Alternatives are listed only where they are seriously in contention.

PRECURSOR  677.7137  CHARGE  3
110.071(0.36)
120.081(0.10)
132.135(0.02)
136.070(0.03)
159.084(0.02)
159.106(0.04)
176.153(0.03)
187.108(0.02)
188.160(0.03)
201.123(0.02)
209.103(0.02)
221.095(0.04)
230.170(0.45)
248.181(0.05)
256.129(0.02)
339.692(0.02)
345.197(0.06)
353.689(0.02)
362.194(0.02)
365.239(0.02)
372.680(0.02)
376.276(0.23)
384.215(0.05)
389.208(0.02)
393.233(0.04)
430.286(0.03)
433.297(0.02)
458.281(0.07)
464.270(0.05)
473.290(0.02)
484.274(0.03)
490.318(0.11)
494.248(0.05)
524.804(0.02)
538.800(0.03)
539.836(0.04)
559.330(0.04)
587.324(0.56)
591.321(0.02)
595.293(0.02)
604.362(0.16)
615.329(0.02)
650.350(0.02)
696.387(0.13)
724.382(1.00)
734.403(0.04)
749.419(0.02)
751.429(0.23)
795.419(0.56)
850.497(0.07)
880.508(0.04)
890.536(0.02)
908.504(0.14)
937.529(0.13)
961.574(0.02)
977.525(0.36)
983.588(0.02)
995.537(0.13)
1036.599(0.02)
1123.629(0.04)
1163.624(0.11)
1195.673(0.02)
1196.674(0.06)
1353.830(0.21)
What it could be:
1) [TMT6plex]-DIEHALSVSVFNNK[TMT6plex] | 99%
PTMs: a TMT 6/10/11-plex tag on the N-terminus and a TMT 6/10/11-plex tag on K14
Monoisotopic mass: 2030.1202 Da
Mass error: -0.5 ppm
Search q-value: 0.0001
Protein's organism: Homo sapiens
Observed mass: 2030.119 Da
What each peak is: y1 at 376.276; y2 at 490.318; y3 at 604.362; y4 at 751.429; y5 at 850.497; y6 at 937.529; y7 at 1036.599; y8 at 1123.629; b1 at 345.197; b2 at 458.281; b3 at 587.324; b4 at 724.382; b5 at 795.419; b6 at 908.504; b7 at 995.537; b9++ at 591.321; y2-NH3 at 473.290; y4-NH3 at 734.403; b4-H2O++ at 353.689; b5-H2O++ at 389.208; b7-H2O at 977.525; b8-H2O++ at 538.800; b9-H2O at 1163.624; a2 at 430.286; a3 at 559.330; a4 at 696.387; a6 at 880.508; internal SV at 187.108; internal LS at 201.123; internal HA at 209.103; imm. H at 110.071; imm. F at 120.081; cleaved tag at 230.170

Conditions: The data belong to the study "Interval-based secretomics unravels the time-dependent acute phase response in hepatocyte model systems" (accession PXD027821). Taxon: Homo sapiens. Recorded for this sample: material: secretome (cell culture supernatant). Peptides were generated by digestion with trypsin. MS instrument: Q Exactive.